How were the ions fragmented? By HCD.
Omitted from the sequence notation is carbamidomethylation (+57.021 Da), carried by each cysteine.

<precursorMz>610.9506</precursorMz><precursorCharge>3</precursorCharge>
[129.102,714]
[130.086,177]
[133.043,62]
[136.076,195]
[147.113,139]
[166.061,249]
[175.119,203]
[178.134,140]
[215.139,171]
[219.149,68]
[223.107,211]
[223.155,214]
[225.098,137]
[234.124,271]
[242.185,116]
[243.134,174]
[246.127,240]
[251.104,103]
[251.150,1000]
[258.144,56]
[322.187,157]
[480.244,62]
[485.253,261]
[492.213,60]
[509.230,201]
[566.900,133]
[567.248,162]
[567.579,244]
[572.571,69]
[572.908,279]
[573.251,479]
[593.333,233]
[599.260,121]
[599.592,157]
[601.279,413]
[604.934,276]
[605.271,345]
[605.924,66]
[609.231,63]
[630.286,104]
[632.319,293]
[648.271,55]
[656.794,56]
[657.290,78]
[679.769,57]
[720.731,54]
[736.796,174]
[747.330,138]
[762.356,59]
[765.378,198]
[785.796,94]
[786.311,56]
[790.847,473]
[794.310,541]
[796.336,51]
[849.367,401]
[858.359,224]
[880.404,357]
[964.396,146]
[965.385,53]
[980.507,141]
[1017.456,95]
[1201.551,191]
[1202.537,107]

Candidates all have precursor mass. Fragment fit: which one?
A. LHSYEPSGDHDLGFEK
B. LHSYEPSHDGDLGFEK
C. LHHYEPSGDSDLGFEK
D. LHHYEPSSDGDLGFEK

B; LHSYEPSHDGDLGFEK.

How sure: 99%
Annotated peaks: y1-18 at 129.102, y1-17 at 130.086, immonium Y at 136.076, y1 at 147.113, a2 at 223.155, b2 at 251.150, y2-18 at 258.144, y4 at 480.244, y9^2 at 509.230, y15^3 at 573.251, y5 at 593.333, y11^2 at 601.279, precursor-17^3 at 605.271, b5 at 630.286, y12-18^2 at 656.794, y12-17^2 at 657.290, y13^2 at 747.330, y7 at 765.378, y14^2 at 790.847, y8 at 880.404, y9 at 1017.456, y11 at 1201.551